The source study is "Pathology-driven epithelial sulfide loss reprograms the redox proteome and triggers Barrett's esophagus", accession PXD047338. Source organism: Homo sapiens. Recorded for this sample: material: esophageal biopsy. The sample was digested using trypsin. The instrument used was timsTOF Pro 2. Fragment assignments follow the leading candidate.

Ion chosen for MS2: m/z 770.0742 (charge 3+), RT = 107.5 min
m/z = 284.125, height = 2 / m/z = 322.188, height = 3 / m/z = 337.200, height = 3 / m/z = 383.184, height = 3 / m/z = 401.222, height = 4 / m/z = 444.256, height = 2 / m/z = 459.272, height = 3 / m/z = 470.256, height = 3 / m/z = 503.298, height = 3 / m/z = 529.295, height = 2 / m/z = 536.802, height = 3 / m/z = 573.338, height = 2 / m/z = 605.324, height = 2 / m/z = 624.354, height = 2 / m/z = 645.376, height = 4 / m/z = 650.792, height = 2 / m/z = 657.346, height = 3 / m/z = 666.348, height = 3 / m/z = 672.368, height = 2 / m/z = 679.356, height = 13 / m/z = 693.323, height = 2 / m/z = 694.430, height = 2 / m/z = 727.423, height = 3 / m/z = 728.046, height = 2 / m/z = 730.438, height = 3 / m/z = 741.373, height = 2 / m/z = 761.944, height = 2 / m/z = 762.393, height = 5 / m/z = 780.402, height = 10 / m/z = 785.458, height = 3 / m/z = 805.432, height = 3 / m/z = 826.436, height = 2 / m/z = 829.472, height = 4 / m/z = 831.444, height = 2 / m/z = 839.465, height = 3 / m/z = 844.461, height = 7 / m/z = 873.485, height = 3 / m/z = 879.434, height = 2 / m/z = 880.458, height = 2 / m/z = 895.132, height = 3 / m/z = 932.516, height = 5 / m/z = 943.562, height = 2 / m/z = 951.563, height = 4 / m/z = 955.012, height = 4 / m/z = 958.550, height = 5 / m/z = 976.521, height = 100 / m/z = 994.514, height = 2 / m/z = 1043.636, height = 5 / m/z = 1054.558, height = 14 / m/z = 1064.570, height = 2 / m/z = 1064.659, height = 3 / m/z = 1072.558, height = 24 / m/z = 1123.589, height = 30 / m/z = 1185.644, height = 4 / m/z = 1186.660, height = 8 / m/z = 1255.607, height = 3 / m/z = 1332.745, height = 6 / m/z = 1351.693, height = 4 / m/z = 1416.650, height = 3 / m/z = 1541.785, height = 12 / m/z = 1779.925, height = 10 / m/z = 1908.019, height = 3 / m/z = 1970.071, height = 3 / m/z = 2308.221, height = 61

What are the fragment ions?
322.188 = y2 +FR | 679.356 = y5 +NKD | 780.402 = y6 +T | 976.521 = y8 +PV | 1123.589 = y9 +F | 1351.693 = y11 +DI | 1779.925 = y15 | 1908.019 = y16 +K | 529.295 = b5 | 844.461 = b8 +PFA | 1072.558 = b10 +ID | 1185.644 = b11 +I | 1332.745 = b12 +F | 762.393 = y6-H2O | 284.125 = b3-H2O | 826.436 = b8-H2O | 1054.558 = b10-H2O | 2308.221 = precursor

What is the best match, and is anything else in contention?
EATVKPFAIDIFPVTNKDFR 99%

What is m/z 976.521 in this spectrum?
Ion: y8. m/z: 976.521. Corresponds to the last 8 residues (PVTNKDFR), charge 1+.

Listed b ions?
b5, b8, b10, b11 and b12.

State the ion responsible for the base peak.
m/z 976.521 is identified as y8, representing the last 8 residues (PVTNKDFR), charge 1+.